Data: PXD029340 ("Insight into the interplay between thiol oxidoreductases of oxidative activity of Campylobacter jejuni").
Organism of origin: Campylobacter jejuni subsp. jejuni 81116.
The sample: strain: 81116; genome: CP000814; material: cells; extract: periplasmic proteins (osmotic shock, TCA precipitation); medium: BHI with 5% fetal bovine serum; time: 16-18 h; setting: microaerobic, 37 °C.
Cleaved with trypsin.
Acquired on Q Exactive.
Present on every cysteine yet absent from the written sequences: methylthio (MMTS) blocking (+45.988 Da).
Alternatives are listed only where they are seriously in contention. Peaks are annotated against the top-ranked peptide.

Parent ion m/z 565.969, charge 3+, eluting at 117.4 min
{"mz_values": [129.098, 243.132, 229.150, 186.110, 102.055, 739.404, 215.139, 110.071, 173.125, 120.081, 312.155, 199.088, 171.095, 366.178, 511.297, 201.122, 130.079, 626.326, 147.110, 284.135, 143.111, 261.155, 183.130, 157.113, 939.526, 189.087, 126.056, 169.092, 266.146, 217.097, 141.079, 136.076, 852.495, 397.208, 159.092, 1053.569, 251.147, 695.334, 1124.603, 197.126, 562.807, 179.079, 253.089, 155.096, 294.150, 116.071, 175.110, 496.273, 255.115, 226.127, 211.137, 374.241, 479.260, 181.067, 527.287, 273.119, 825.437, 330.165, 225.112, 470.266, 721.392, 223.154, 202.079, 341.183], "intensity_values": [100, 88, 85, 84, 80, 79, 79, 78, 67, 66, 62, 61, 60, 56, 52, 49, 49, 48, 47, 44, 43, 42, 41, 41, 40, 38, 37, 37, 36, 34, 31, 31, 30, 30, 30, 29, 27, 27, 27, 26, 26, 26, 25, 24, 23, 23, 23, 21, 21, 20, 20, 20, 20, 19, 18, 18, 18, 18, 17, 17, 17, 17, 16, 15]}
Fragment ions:
102.06	a1
110.07	imm(H)
189.09	a2
261.16	y2
273.12	int. ANS
312.16	b3-18
330.17	b3
366.18	int. LDH
374.24	y3
470.27	y8^2
479.26	int. LLDH
511.30	y4
527.29	y9^2
562.81	y10^2
626.33	y5
721.39	y6-18
739.40	y6
852.50	y7
939.53	y8
1053.57	y9
1124.60	y10
Assignment: ESLELANSLLDHLNK
Assignment confidence: very strong, 99%
Formula: C73H122N20O26; Matched intensity: 33%; Cleavages seen: 10 of 14; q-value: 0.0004